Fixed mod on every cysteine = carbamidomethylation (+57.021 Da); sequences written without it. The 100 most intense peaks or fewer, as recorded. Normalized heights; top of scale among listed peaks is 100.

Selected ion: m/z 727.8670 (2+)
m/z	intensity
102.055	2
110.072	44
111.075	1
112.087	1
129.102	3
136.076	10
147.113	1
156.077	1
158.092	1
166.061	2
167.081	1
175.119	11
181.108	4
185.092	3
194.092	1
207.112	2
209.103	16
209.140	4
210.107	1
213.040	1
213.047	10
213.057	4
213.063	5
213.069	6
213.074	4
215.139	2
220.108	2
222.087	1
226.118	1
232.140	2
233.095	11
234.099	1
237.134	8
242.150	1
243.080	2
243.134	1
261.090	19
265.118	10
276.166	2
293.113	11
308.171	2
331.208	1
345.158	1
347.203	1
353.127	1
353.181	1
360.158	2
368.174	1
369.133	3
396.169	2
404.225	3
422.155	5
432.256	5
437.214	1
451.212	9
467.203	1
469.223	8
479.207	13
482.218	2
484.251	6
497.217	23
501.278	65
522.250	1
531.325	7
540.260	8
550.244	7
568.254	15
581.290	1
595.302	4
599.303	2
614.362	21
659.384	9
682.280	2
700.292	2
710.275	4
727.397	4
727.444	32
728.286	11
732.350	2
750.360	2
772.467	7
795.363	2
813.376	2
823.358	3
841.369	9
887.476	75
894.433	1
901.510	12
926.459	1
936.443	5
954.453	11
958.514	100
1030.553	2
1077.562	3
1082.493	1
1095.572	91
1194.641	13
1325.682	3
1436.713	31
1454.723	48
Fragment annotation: y(1) +R 175.119, y(2) +T 276.166, y(3) +A 347.203, y(4) +G 404.225, y(5) +P 501.278, y(6) +L 614.362, y(8) +CL 887.476, y(9) +A 958.514, y(10) +H 1095.572, y(11) +V 1194.641, y(12) +M 1325.682, b(2) +EM 261.090, b(3) +V 360.158, b(4) +H 497.217, b(5) +A 568.254, b(7) +CL 841.369, b(8) +L 954.453, y(1)-17 158.092, y(5)-17 484.251, y(10)-18 1077.562, b(2)-18 243.080, b(4)-18 479.207, b(5)-18 550.244, b(6)-18 710.275, b(7)-18 823.358, b(8)-18 936.443, a(1) 102.055, a(2) 233.095, a(4) 469.223, a(5) 540.260, a(7) 813.376, a(8) 926.459, precursor 1454.723, int(HA-28) 181.108, int(HA) 209.103, int(VH-28) 209.140, int(PGA) 226.118, int(VH) 237.134, int(VHA) 308.171, int(ACL) 345.158, int(MVH) 368.174, int(HAC) 369.133, int(HACL) 482.218, imm. H 110.072, imm. R-17 112.087, imm. H+i 111.075, int(HA)+i 210.107, a(2)+i 234.099
Assignment: EMVHACLLPGATR, probability 0.99
Modified residues: only the fixed ones; Molecular formula: C61H103N19O18S2; Share of listed intensity explained: 73%; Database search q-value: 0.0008; Measured neutral mass: 1453.719 Da

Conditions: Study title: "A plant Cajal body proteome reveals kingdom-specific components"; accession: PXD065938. The sample is from Nicotiana benthamiana. Sample details: material: leaf; extract: streptavidin-enriched biotinylated proteins; treatment: biotin labelling; method: Q Exactive HF, top7; pooled peak list. Proteins were cut into peptides with trypsin. These are deconvoluted peaks, so an ion of higher charge, the precursor included, can appear at its 1+ m/z.